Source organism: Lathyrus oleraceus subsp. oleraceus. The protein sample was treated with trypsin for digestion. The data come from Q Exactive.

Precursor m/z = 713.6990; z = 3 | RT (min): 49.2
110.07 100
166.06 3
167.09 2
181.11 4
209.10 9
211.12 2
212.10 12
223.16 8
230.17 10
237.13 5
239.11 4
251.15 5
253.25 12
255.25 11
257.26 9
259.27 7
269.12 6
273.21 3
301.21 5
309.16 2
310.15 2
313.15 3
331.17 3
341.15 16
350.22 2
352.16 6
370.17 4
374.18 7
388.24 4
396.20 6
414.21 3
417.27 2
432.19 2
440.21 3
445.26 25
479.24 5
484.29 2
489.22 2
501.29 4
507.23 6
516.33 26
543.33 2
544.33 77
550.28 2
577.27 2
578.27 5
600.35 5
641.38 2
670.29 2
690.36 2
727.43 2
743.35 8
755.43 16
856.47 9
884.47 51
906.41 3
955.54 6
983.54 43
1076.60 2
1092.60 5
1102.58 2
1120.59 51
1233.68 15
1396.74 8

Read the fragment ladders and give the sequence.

Precursor m/z 713.6990, charge 3+, neutral mass 2138.075 Da.

y ladder from the C-terminus, baseline water + proton = 19.018:
y? 374.18: +355.16 = a gap, left open
y? 743.35: +369.17 = a gap, left open
y? 906.41: +163.06 = Y
Subtract the last y ion from the whole peptide (MH+): 1232.67 = a gap, left open

Reading from the N-terminal end, the b series starts at a proton (1.007):
b1 301.21: +300.20 = A with the terminal +229.16
b2 388.24: +87.03 = S
b3 445.26: +57.02 = G
b4 544.33: +99.07 = V
b5 641.38: +97.05 = P
b6 755.43: +114.05 = N
b7 884.47: +129.04 = E
b8 983.54: +99.07 = V
b9 1120.59: +137.05 = H
b10 1233.68: +113.09 = L/I
b11 1396.74: +163.06 = Y

So far the sequence reads [+229.1629]-ASGVPNEVHLY<369.17><355.16>, with masses in place of the unread parts. I and L are not distinguished.

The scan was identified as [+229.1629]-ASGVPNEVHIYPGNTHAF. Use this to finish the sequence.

369.17 Da is PGNT, whose residues add up to 369.165.
355.16 Da is HAF, whose residues add up to 355.164.
Total: 2138.075 Da calculated, 2138.075 Da from the precursor.

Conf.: confident, 99%
Labelled peaks:
374.18,y3
743.35,y7
906.41,y8
301.21,b1
388.24,b2
445.26,b3
544.33,b4
641.38,b5
755.43,b6
884.47,b7
983.54,b8
1120.59,b9
1233.68,b10
1396.74,b11
1102.58,b9-H2O
690.36,b11-NH3++
273.21,a1
417.27,a3
516.33,a4
727.43,a6
856.47,a7
955.54,a8
1092.60,a9
181.11,internal HA-CO
209.10,internal HA
211.12,internal TH-CO
212.10,internal PN
223.16,internal HI-CO
237.13,internal VH
239.11,internal TH
251.15,internal HI
269.12,internal PGN
310.15,internal THA
341.15,internal PNE
350.22,internal VHI
370.17,internal PGNT
414.21,internal HIY
432.19,internal YPGN
440.21,internal VPNE
507.23,internal PGNTH
577.27,internal PNEVH
578.27,internal PGNTHA
110.07,imm. H
230.17,intact tag